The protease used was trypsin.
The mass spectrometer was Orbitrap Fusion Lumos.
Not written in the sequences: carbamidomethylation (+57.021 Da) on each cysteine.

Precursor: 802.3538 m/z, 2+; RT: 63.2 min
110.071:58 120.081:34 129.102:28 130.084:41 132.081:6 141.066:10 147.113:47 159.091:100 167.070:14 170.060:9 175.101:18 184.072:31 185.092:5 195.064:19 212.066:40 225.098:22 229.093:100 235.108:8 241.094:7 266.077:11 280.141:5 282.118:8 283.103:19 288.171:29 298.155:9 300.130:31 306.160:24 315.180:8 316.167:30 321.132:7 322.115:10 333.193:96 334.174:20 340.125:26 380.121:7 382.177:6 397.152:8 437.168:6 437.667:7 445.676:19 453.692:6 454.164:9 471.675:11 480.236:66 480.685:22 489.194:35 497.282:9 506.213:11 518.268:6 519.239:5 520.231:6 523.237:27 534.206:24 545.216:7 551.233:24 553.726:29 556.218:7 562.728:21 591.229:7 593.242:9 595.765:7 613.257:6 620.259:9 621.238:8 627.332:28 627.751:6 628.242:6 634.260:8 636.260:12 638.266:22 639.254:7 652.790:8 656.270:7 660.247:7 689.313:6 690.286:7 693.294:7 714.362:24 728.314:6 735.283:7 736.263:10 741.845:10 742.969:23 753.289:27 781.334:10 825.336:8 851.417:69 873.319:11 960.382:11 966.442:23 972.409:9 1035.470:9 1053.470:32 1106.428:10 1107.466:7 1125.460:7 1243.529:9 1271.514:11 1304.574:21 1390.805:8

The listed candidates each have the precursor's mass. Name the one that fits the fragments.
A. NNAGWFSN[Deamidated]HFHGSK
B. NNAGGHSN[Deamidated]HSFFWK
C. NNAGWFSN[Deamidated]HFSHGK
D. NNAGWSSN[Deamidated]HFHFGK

Best fit: B
Matched b and y ions stand at 6 for A, 20 for B, 6 for C and 5 for D.

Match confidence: 0.99
Fragment annotation: Imm-H at 110.071 | Imm-F at 120.081 | y1-H2O at 129.102 | y1-NH3 at 130.084 | y1 at 147.113 | Imm-W at 159.091 | b2-NH3 at 212.066 | HS internal at 225.098 | b2 at 229.093 | SF internal at 235.108 | b3-H2O at 282.118 | b3-NH3 at 283.103 | b3 at 300.130 | y2-H2O at 315.180 | y2-NH3 at 316.167 | y2 at 333.193 | b4-NH3 at 340.125 | SFF internal at 382.177 | b5-NH3 at 397.152 | b9-NH3^2+ at 437.168 | b9^2+ at 445.676 | b10-NH3^2+ at 480.685 | b10^2+ at 489.194 | a6 at 523.237 | b6-NH3 at 534.206 | b6 at 551.233 | b11-H2O^2+ at 553.726 | b11^2+ at 562.728 | y9^2+ at 595.765 | b7-H2O at 620.259 | b7-NH3 at 621.238 | y4 at 627.332 | b12-NH3^2+ at 627.751 | b12^2+ at 636.260 | b7 at 638.266 | y11^2+ at 652.790 | y5 at 714.362 | b8-H2O at 735.283 | b8-NH3 at 736.263 | b8 at 753.289 | y6 at 851.417 | b9-NH3 at 873.319 | y7 at 966.442 | y8-H2O at 1035.470 | y8 at 1053.470 | b11-H2O at 1106.428 | a12 at 1243.529 | b12 at 1271.514 | y11 at 1304.574